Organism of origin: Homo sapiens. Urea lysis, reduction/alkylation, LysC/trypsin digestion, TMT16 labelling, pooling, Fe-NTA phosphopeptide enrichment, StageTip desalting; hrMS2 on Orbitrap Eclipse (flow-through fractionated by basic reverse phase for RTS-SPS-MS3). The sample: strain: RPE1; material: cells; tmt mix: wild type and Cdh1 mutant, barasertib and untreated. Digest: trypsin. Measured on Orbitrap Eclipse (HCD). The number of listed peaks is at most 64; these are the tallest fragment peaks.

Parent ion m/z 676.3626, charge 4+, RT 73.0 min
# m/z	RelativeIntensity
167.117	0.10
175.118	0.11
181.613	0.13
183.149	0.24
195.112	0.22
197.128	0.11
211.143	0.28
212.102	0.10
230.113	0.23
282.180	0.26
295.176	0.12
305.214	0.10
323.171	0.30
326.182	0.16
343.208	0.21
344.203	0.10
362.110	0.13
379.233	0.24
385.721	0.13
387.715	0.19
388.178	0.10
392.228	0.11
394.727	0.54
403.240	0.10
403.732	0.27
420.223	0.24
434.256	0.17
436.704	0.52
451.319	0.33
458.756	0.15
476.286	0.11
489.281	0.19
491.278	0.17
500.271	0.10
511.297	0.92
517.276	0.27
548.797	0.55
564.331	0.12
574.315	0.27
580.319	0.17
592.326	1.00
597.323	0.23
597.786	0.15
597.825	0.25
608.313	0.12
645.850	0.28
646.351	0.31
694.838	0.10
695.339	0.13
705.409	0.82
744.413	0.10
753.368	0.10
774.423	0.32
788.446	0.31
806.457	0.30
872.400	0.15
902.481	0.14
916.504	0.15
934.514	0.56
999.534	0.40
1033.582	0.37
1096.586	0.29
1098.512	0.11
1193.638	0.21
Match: (tmtpro)-EGTLTQVPLAPPPPGAPPS(ph)PAPAR (firm, 99%)
Mods: a TMTpro tag on the N-terminus and phosphorylation on S19
Elemental formula: C113[13C]7H194N29[15N]2O37P
Theoretical neutral mass: 2701.4165 Da
Intensity explained: 81%
Bond coverage: 14 of 23
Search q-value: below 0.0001
Taxon: Homo sapiens
Stretches of unproven order: P8-A10, P13-A16, P18-S19, P20-A21, P22-A23
Identified fragments: {"int. PP-CO": 167.12, "y1": 175.12, "int. PL-CO": 183.15, "int. PP": 195.11, "int. VP": 197.13, "int. PL": 211.14, "int. TQ-H2O": 212.10, "int. TQ": 230.11, "int. PLA": 282.18, "cleaved tag": 305.21, "int. PPGA": 323.17, "y3-NH3": 326.18, "y3": 343.21, "int. PPS(ph)": 362.11, "int. PLAP": 379.23, "y8-H3PO4 2+": 387.72, "y7 2+": 388.18, "int. PPPGA": 420.22, "b1": 434.26, "y8 2+": 436.70, "int. PLAPP": 476.29, "b2": 491.28, "y11-H3PO4 2+": 500.27, "y5": 511.30, "int. PPPPGA": 517.28, "y12-H3PO4 2+": 548.80, "a3": 564.33, "b3-H2O": 574.32, "y6-H3PO4": 580.32, "b3": 592.33, "y13-H3PO4 2+": 597.32, "y12 2+": 597.79, "y13-H3PO4 2+ 13C": 597.83, "y14-H3PO4 2+": 645.85, "y14-H3PO4 2+ 13C": 646.35, "y14 2+": 694.84, "y14 2+ 13C": 695.34, "b4": 705.41, "y8-H3PO4": 774.42, "b5-H2O": 788.45, "b5": 806.46, "y8": 872.40, "y10-H3PO4": 902.48, "b6-H2O": 916.50, "b6": 934.51, "b7": 1033.58, "y12-H3PO4": 1096.59, "y13-H3PO4": 1193.64}